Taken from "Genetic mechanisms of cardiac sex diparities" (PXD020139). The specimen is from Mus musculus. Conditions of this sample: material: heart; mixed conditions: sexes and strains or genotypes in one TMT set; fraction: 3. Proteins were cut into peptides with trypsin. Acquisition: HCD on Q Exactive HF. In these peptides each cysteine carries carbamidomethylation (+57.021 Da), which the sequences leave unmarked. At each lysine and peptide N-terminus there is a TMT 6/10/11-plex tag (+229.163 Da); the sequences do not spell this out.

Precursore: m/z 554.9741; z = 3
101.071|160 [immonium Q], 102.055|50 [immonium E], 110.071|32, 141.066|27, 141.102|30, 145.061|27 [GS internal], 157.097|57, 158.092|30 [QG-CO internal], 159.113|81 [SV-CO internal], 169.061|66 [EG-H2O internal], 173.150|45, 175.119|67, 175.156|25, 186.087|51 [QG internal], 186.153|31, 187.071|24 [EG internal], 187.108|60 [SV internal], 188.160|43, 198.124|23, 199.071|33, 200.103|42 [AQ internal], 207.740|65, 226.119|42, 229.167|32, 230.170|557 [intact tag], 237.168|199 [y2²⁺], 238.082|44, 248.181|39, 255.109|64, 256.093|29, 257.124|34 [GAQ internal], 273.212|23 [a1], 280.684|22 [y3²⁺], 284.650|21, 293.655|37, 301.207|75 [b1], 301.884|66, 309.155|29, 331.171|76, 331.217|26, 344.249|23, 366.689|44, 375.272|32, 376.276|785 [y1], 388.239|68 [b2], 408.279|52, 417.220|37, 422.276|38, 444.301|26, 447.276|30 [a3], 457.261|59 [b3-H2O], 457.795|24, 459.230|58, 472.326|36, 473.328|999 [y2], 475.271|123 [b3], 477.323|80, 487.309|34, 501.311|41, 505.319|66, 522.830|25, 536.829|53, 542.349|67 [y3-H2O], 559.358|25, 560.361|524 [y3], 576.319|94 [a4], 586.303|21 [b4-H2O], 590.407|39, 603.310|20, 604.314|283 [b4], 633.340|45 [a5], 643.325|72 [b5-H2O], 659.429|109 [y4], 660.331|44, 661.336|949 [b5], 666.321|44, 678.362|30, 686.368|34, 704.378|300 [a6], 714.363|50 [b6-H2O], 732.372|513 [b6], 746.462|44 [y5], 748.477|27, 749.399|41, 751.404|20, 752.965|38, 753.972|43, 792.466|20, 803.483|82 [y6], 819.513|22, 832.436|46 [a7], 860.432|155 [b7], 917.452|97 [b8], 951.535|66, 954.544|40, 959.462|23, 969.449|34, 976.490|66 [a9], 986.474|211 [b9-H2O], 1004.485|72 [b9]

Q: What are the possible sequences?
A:
* ASSEGAQGSVSPK (confidence 99%)

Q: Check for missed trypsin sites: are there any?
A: None.

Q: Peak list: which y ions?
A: y1, y2, y3, y4, y5 and y6.

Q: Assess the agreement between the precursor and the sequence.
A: m/z (calc) = 554.9736; error = +0.9 ppm.